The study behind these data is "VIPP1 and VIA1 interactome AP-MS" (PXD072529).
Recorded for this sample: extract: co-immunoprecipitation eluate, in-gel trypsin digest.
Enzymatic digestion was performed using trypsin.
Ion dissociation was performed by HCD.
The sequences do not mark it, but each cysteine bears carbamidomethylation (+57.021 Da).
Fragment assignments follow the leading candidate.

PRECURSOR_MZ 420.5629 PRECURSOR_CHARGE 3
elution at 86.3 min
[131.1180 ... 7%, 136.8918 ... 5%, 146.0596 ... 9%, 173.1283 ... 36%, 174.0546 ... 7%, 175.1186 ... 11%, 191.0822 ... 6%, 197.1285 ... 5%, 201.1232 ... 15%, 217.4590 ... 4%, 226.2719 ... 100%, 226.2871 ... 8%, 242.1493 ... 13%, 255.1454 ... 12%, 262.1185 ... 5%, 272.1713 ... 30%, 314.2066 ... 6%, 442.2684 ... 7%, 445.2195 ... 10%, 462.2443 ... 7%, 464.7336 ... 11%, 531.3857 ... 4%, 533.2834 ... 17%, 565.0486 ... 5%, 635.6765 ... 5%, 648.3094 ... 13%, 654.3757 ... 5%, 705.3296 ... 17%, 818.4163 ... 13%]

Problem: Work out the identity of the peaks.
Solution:
* 175.1186 = y1 +R
* 272.1713 = y2 +P
* 462.2443 = y3 +W[Trp->Kynurenin]
* 533.2834 = y4 +A
* 648.3094 = y5 +D
* 705.3296 = y6 +G
* 818.4163 = y7 +L
* 201.1232 = b2 +SL
* 314.2066 = b3 +L
* 442.2684 = b4 +Q
* 255.1454 = y2-NH3
* 445.2195 = y3-NH3
* 464.7336 = y8-H2O++
* 173.1283 = a2
* 242.1493 = LQ internal
* 262.1185 = AW[Trp->Kynurenin] internal

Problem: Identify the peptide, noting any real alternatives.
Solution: SLLQLGDAW[Trp->Kynurenin]PR
Estimated probability: 90%
Other possibilities: nothing close